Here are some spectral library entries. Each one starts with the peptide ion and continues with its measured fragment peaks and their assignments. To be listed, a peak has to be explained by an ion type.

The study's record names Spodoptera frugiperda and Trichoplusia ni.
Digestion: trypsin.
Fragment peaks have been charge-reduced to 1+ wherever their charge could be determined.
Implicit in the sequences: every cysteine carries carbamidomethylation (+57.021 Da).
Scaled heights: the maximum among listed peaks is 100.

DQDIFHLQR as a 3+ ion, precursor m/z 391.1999
  1039.533 | 10 [y8-17]
  928.501 | 8 [y7]
  813.474 | 8 [y6]
  700.390 | 84 [y5]
  683.363 | 3 [y5-17]
  553.321 | 100 [y4]
  536.295 | 2 [y4-17]
  416.262 | 50 [y3]
  398.221 | 7 [int. IFH]
  342.187 | 3 [y5-17^2]
  303.178 | 19 [y2]
  285.137 | 16 [int. FH]
  257.141 | 6 [int. FH-28]
  251.151 | 3 [int. HL]
  244.093 | 5 [b2]
  229.118 | 4 [int. DI]
  227.066 | 5 [b2-17]
  226.082 | 2 [b2-18]
  201.124 | 22 [int. DI-28]
  175.119 | 10 [y1]
  120.081 | 15 [imm(F)]
P(correct): 0.99

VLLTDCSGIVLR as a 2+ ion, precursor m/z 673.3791
  1133.603 | 71 [y10]
  1115.588 | 9 [y10-18]
  1020.514 | 100 [y9]
  1002.510 | 6 [y9-18]
  919.469 | 53 [y8]
  804.439 | 30 [y7]
  644.408 | 12 [y6]
  558.298 | 4 [y10-18^2]
  557.380 | 9 [y5]
  387.276 | 7 [y3]
  215.140 | 6 [int. LT]
  213.160 | 38 [b2]
  185.165 | 42 [a2]
  175.119 | 13 [y1]
P(correct): 0.99

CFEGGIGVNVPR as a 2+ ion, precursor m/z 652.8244
  1144.605 | 4 [y11]
  997.543 | 100 [y10]
  979.528 | 14 [y10-18]
  868.501 | 90 [y9]
  811.481 | 24 [y8]
  754.463 | 10 [y7]
  644.312 | 3 [parent-17^2]
  643.823 | 9 [parent-18^2]
  641.374 | 60 [y6]
  551.194 | 3 [b5]
  485.284 | 10 [y4]
  437.146 | 12 [b3]
  308.107 | 21 [b2]
  280.112 | 89 [a2]
  272.172 | 21 [y2]
  255.144 | 3 [y2-17]
  133.043 | 10 [a1]
  120.081 | 10 [imm(F)]
P(correct): 0.99

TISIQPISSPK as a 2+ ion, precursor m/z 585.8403
  956.540 | 100 [y9]
  869.515 | 8 [y8]
  756.417 | 11 [y7]
  739.401 | 19 [y7-17]
  738.419 | 6 [y7-18]
  628.368 | 49 [y6]
  576.840 | 3 [parent-18^2]
  418.231 | 8 [y4]
  397.248 | 2 [b4-18]
  369.712 | 3 [y7-18^2]
  329.182 | 3 [int. SIQ]
  302.171 | 10 [b3]
  284.162 | 9 [b3-18]
  244.166 | 7 [y2]
  215.140 | 15 [b2]
  201.123 | 3 [int. IS]
  187.144 | 75 [a2]
  173.129 | 7 [int. IS-28]
  147.113 | 4 [y1]
  129.101 | 2 [y1-18]
P(correct): 0.99